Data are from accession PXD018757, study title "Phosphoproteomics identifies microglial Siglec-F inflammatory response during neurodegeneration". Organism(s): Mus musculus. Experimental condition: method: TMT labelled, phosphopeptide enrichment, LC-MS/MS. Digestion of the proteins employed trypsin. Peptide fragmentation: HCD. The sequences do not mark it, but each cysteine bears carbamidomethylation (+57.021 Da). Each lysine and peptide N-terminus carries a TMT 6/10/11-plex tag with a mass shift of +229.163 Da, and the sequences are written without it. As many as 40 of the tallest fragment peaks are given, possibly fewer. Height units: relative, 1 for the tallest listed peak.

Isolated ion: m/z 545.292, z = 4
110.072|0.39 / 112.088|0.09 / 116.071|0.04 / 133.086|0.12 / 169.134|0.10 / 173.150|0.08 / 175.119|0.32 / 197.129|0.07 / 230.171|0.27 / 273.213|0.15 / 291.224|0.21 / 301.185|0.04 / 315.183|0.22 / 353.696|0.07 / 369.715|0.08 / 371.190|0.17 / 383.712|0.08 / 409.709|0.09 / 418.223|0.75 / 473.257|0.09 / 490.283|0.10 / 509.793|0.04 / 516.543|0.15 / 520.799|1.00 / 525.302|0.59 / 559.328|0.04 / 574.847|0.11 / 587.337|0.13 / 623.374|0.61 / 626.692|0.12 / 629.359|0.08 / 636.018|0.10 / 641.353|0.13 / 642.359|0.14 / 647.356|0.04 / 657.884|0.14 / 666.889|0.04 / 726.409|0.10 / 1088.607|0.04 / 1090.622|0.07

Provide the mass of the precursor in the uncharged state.
(m/z − 1.00728) × 4 = 2177.139 Da.

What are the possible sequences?
NERHS[+79.9663]PVSSLKTER (prob. 99%)

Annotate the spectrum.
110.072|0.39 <H immonium> / 112.088|0.09 <R-NH3 immonium> / 116.071|0.04 <?> / 133.086|0.12 <?> / 169.134|0.10 <internal-PV-CO> / 173.150|0.08 <?> / 175.119|0.32 <y1> / 197.129|0.07 <internal-PV> / 230.171|0.27 <whole tag> / 273.213|0.15 <?> / 291.224|0.21 <?> / 301.185|0.04 <?> / 315.183|0.22 <b3²⁺> / 353.696|0.07 <?> / 369.715|0.08 <?> / 371.190|0.17 <?> / 383.712|0.08 <b4²⁺> / 409.709|0.09 <?> / 418.223|0.75 <b5-H3PO4²⁺> / 473.257|0.09 <b2> / 490.283|0.10 <?> / 509.793|0.04 <?> / 516.543|0.15 <?> / 520.799|1.00 <precursor-H3PO4⁴⁺> / 525.302|0.59 <?> / 559.328|0.04 <?> / 574.847|0.11 <y8²⁺> / 587.337|0.13 <?> / 623.374|0.61 <y9²⁺> / 626.692|0.12 <?> / 629.359|0.08 <b3> / 636.018|0.10 <?> / 641.353|0.13 <?> / 642.359|0.14 <?> / 647.356|0.04 <?> / 657.884|0.14 <y10-H3PO4²⁺> / 666.889|0.04 <?> / 726.409|0.10 <y11-H3PO4²⁺> / 1088.607|0.04 <?> / 1090.622|0.07 <?>

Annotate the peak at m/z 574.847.
The ion y8²⁺ accounts for m/z 574.847: the last 8 residues (VSSLKTER), charge 2+.

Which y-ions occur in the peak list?
y1, y8 and y9.

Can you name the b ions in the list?
b2, b3 and b4.